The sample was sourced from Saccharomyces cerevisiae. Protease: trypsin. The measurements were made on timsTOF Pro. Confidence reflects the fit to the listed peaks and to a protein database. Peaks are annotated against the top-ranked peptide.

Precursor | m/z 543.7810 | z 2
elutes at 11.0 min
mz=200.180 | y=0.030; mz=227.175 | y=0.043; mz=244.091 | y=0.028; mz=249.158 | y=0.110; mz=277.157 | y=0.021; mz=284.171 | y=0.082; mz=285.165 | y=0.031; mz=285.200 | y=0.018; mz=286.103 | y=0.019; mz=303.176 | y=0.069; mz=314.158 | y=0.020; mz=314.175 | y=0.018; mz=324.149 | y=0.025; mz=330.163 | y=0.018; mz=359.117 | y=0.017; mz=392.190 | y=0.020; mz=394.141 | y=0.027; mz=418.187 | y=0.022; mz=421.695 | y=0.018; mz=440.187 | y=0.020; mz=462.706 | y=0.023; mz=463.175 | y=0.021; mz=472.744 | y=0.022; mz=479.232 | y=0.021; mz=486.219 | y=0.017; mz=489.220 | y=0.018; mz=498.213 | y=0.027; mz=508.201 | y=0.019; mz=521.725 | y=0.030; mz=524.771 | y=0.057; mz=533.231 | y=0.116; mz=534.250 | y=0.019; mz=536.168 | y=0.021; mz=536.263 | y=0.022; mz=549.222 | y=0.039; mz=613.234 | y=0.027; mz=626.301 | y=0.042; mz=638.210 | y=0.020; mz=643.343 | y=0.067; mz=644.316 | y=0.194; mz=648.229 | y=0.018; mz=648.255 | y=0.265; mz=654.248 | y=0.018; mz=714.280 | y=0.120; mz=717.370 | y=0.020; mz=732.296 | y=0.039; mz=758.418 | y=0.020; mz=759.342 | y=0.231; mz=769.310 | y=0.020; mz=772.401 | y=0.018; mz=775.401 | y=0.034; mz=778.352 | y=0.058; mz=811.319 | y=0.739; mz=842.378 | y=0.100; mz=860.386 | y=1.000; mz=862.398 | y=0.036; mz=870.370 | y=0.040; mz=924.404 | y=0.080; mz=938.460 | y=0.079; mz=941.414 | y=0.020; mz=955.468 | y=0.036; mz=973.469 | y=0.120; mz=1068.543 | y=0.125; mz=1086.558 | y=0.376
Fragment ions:
m/z 284.171: y2 +HK
m/z 644.316: y5 +SSW
m/z 759.342: y6 +D
m/z 860.386: y7 +T
m/z 973.469: y8 +I
m/z 227.175: b2 +LI
m/z 626.301: y5-H2O
m/z 842.378: y7-H2O
m/z 421.695: y7-H2O++
m/z 955.468: y8-H2O
m/z 1086.558: prec
m/z 330.163: int. ITD
Candidates:
* LITDSSWHK	99%
Modifications: none; Molecular formula: C49H75N13O15; Monoisotopic mass: 1085.5506 Da; Share of listed intensity explained: 44%; From protein: Vacuolar protein sorting-associated protein 16 (VPS16, Q03308); Position in protein: 186-194; Observed mass: 1085.547 Da; Residues the ladder does not order: S5-W7, H8-K9